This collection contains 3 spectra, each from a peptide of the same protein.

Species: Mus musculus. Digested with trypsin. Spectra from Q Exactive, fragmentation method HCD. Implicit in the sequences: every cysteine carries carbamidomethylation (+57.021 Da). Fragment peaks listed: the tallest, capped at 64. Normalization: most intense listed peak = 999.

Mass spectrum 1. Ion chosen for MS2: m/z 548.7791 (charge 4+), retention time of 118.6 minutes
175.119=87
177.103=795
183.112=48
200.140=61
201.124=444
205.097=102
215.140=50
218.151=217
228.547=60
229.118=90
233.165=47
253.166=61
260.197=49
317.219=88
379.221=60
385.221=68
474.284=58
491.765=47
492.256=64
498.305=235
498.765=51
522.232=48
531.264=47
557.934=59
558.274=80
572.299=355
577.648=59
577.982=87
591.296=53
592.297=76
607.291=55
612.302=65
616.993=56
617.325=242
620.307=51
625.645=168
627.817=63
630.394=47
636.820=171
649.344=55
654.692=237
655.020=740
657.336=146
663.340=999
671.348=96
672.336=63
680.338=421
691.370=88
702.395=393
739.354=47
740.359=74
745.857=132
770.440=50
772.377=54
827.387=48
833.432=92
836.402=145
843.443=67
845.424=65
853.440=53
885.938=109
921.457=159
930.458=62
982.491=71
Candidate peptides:
- GFIRLDMSEFQERHEVAK, 0.99
Assigned peaks: y16+++ = 663.340, a2 = 177.103, y2-NH3 = 201.124, y11++ = 680.338, b6 = 702.395, y9++ = 572.299, IRLD internal = 498.305, y2 = 218.151, y10++ = 636.820, y15+++ = 625.645, y12++ = 745.857, b2 = 205.097, b7 = 833.432, LD internal = 229.118, y3 = 317.219, RLD internal = 385.221, y10-H2O++ = 627.817, y2-H2O = 200.140, b4 = 474.284, y8++ = 498.765

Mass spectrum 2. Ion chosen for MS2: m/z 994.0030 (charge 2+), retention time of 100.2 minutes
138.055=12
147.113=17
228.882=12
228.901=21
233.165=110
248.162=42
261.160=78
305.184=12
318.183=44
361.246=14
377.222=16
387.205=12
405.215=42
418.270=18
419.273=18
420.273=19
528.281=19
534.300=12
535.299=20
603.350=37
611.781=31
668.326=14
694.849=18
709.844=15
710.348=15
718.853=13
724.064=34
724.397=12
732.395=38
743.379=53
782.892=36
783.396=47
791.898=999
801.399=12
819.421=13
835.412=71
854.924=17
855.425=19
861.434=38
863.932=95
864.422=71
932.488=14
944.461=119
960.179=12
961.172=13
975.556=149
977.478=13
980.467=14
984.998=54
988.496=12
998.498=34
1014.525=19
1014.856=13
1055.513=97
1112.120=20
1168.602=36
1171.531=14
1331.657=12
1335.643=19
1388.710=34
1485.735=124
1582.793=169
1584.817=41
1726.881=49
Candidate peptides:
- FIGSPPGYIGHEEGGQLTK, 0.99
Assigned peaks: y15++ = 791.898, y15 = 1582.793, y14 = 1485.735, a2 = 233.165, y10 = 1055.513, y17++ = 863.932, b2 = 261.160, y16++ = 835.412, precursor-H2O++ = 984.998, y14++ = 743.379, y15-NH3++ = 783.396, b3 = 318.183, y2 = 248.162, b4 = 405.215, y7 = 732.395, y8 = 861.434, y6 = 603.350, y11 = 1168.602, y15-H2O++ = 782.892, y9 = 998.498, y17-NH3++ = 855.425, PPGYI internal = 528.281, y13++ = 694.849, y1 = 147.113, y17-H2O++ = 854.924, a4 = 377.222, y3 = 361.246, b9 = 932.488, y9-H2O = 980.467, b4-H2O = 387.205, y12 = 1331.657, b8-H2O = 801.399

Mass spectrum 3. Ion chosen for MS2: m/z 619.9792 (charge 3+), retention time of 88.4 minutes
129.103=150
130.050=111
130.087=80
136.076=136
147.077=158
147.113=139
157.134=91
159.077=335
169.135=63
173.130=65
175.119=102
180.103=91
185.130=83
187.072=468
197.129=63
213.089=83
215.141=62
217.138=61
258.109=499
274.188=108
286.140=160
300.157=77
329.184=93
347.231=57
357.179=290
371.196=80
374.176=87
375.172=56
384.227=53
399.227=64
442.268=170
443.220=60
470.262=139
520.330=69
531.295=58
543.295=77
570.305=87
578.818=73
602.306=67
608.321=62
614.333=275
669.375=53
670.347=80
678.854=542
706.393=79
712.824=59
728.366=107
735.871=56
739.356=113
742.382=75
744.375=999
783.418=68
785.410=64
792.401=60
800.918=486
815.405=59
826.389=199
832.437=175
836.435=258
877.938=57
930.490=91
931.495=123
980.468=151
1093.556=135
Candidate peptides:
- DAALMEAARANNVQEVR, 0.99
Assigned peaks: y13++ = 744.375, y12++ = 678.854, b3 = 258.109, y14++ = 800.918, b2 = 187.072, a2 = 159.077, VQE internal = 357.179, y11++ = 614.333, y15++ = 836.435, y2 = 274.188, y1 = 175.119, AL-CO internal = 157.134, LME internal = 374.176, y10-NH3++ = 570.305, AL internal = 185.130, b4 = 371.196, y12-NH3++ = 670.347, y9++ = 543.295, y10++ = 578.818, y14-NH3++ = 792.401, y4 = 531.295

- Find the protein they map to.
  Mitochondrial disaggregase (Clpb, Q60649).

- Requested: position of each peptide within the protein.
  DAALMEAARANNVQEVR (135-151), GFIRLDMSEFQERHEVAK (375-392), FIGSPPGYIGHEEGGQLTK (393-411).

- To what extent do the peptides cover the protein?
  They cover 8% of the protein, 54 of its 677 residues.